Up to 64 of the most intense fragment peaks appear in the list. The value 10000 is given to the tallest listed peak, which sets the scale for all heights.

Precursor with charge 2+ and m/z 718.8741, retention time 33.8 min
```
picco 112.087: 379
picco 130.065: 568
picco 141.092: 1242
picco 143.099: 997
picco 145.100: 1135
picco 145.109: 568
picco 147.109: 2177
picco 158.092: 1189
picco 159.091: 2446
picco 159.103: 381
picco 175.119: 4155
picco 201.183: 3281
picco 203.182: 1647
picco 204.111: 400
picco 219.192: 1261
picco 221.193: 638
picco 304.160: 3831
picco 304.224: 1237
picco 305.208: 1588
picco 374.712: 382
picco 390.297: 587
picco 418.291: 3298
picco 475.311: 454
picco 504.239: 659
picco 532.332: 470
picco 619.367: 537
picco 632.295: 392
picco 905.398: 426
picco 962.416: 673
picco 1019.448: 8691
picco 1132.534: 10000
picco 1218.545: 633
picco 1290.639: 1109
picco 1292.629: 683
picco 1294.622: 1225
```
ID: (itraq8)-IGGSWQAEER [99%]
Modified residues: an iTRAQ 8-plex tag on the N-terminus
Theoretical neutral mass: 1435.7362 Da
Neutral mass: 1435.734 Da
Order taken from the database: A7-E8
Interpreted peaks: 1019.448 -> y(9), 175.119 -> y(1), 304.160 -> y(2), 418.291 -> b(1), 159.091 -> imm(W), 305.208 -> whole tag, 158.092 -> y(1)-NH3, 962.416 -> y(8), 504.239 -> y(4), 390.297 -> a(1), 619.367 -> b(4), 532.332 -> b(3), 475.311 -> b(2), 905.398 -> y(7), 632.295 -> y(5), 112.087 -> imm(R-NH3)

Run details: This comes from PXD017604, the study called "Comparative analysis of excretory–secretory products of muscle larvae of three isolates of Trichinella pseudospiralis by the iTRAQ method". The sample was prepared from Trichinella pseudospiralis. Sample conditions: material: excretory-secretory products of muscle larvae; time: muscle larva stage; isolates mixed: USA, Australia, Russia (2 channels each). Digestion of the proteins employed trypsin. Mass spectrometer: Q Exactive.